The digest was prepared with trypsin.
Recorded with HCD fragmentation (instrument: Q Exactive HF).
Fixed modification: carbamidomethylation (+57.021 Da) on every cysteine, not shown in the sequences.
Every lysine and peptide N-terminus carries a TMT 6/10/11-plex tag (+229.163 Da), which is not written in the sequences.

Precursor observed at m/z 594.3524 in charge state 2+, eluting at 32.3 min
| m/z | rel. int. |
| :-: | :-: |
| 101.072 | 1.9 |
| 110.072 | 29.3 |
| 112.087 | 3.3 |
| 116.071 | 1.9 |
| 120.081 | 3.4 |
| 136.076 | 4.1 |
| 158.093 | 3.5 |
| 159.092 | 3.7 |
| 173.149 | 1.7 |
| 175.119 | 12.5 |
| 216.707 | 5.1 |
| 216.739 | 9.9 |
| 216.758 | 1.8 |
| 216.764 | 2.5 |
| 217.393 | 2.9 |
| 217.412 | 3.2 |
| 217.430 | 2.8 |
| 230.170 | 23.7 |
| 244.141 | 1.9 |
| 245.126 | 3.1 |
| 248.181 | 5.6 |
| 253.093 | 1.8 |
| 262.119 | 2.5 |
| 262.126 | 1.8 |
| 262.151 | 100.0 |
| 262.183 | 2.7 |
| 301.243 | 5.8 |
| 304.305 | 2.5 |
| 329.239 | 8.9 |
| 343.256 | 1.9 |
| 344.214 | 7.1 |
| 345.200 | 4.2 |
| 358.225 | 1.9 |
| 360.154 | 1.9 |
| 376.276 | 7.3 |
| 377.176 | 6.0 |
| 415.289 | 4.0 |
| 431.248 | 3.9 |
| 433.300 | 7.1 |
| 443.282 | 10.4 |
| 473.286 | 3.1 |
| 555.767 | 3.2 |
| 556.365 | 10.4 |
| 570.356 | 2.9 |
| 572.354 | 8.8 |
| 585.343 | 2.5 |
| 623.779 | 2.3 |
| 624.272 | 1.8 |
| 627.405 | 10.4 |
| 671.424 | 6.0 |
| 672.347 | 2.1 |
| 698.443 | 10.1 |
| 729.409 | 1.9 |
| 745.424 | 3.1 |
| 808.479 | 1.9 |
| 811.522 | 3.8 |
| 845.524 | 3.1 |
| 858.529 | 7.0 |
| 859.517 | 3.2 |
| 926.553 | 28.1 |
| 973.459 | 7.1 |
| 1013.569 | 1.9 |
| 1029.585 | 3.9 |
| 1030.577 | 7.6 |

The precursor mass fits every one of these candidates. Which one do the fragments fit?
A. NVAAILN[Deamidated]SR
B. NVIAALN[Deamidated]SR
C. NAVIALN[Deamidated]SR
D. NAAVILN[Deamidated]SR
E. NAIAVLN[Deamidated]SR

B
For the b and y ions, the match counts are 10 for A, 12 for B, 9 for C, 8 for D and 8 for E.

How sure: 99%
Ion assignments: y1 +R (175.12) | y2 +S (262.15) | y3 +N[Deamidated] (377.18) | y7 (745.42) | b1 +N (344.21) | b2 +V (443.28) | b3 +I (556.37) | b4 +A (627.41) | b5 +A (698.44) | b6 +L (811.52) | b7 +N[Deamidated] (926.55) | b8 +S (1013.57) | y1-NH3 (158.09) | y2-H2O (244.14) | y2-NH3 (245.13) | y3-NH3 (360.15) | a2 (415.29) | precursor-H2O++ (585.34) | imm. R-NH3 (112.09) | tag ion (230.17)